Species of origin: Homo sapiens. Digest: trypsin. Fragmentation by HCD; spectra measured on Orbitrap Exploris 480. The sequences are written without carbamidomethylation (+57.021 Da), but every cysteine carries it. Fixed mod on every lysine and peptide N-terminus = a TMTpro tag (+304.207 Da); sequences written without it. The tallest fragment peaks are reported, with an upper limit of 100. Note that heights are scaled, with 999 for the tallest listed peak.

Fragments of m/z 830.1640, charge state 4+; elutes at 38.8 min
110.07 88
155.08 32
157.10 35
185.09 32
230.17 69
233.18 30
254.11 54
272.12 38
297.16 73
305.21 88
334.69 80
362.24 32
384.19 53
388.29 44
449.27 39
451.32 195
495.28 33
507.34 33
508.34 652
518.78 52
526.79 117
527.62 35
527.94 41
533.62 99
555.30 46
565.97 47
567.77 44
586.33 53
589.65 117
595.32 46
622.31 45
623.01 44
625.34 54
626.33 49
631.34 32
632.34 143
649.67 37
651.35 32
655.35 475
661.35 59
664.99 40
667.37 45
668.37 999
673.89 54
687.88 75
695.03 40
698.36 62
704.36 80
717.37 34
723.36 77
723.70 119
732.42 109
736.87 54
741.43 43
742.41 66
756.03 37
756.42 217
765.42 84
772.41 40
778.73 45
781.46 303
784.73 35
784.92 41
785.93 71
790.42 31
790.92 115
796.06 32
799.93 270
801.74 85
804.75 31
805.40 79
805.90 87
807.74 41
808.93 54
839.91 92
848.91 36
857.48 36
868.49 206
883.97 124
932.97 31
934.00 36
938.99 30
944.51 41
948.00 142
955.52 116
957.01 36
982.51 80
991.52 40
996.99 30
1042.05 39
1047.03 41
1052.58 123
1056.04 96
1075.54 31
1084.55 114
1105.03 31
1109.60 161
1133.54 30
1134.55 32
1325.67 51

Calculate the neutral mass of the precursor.
Take the m/z, subtract 1.00728, multiply what remains by 4, and you get 3316.627 Da.

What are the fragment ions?
y1 +K at 451.32 | y2 +G at 508.34 | y3 +C at 668.37 | y3^2 at 334.69 | y4 +L at 781.46 | y5 +S at 868.49 | y6 +S at 955.52 | y7 +P at 1052.58 | y7^2 at 526.79 | y8 +G at 1109.60 | y8^2 at 555.30 | y10 +SE at 1325.67 | b1 +G at 362.24 | b2 +S at 449.27 | b3 +H at 586.33 | b7 at 1134.55 | b7^2 at 567.77 | b10^2 +PQL at 736.87 | b11^2 +H at 805.40 | b12^2 +S at 848.91 | b14^2 +PA at 932.97 | b14^3 at 622.31 | b15^2 +Q at 996.99 | b15^3 at 664.99 | b17^2 +SE at 1105.03 | b18^2 +G at 1133.54 | b18^3 at 756.03 | y3-NH3 at 651.35 | b4-H3PO4 at 655.35 | b7-H3PO4^2 at 518.78 | b9-H3PO4^2 at 631.34 | b10-H3PO4^2 at 687.88 | b11-H3PO4^2 at 756.42 | b12-H3PO4^2 at 799.93 | b12-H2O^2 at 839.91 | b14-H3PO4^2 at 883.97 | b15-H3PO4^2 at 948.00 | b16-H3PO4^2 at 991.52 | b17-H3PO4^2 at 1056.04 | b18-H3PO4^2 at 1084.55 | int GP at 155.08 | int SP-CO at 157.10 | int SP at 185.09 | int PSS-H2O at 254.11 | int PSS at 272.12 | int PAQ at 297.16 | int SPAQ at 384.19 | imm H at 110.07 | whole tag at 305.21 | b11^2 isotope at 805.90

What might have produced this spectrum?
GSHS(ph)PQRPQLHSPAQSEGPSSLCGK
Probability correct: 0.99
Competing matches: none